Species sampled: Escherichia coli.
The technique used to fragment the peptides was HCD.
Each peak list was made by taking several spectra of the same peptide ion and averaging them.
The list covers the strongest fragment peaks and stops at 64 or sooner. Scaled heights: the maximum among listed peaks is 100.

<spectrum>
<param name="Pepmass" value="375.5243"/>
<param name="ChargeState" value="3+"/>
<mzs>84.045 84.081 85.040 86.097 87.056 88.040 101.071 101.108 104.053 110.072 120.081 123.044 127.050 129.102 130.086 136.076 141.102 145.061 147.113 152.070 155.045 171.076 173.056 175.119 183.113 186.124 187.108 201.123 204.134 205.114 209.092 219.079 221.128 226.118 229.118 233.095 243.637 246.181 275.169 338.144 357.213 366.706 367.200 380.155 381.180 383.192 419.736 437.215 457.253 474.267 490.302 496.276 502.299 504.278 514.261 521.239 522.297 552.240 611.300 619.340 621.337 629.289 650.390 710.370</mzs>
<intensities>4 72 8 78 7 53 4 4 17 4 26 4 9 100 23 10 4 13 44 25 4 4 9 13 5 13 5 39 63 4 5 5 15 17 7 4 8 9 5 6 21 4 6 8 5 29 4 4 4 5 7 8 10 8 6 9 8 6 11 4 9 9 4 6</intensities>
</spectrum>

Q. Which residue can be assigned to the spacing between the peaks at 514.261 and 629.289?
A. The spacing of 115.028 matches aspartate (D), whose residue mass is 115.027.

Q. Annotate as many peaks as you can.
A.
ion	m/z
imm K-NH3	84.081
imm L/I	86.097
imm N	87.056
a1	88.040
imm K	101.108
y1-H2O	129.102
y1-NH3	130.086
imm Y	136.076
a2	145.061
y1	147.113
b2-H2O	155.045
b2	173.056
y2-H2O	186.124
y2-NH3	187.108
y2	204.134
y3	383.192
y7²⁺	419.736
y4	496.276
b5	514.261
y5	611.300
b6	629.289
y6	710.370

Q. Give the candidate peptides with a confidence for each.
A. {"DGNKVDLY(ox)GK": "99%"}

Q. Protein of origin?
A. Outer membrane porin F (ompF, P02931), residues 29 to 38.

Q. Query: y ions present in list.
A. y1, y2, y3, y4, y5, y6 and y7.

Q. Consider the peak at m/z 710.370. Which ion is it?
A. m/z 710.370 is y6: the last 6 residues (VDLYGK), charge 1+.

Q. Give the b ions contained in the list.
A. b2, b5 and b6.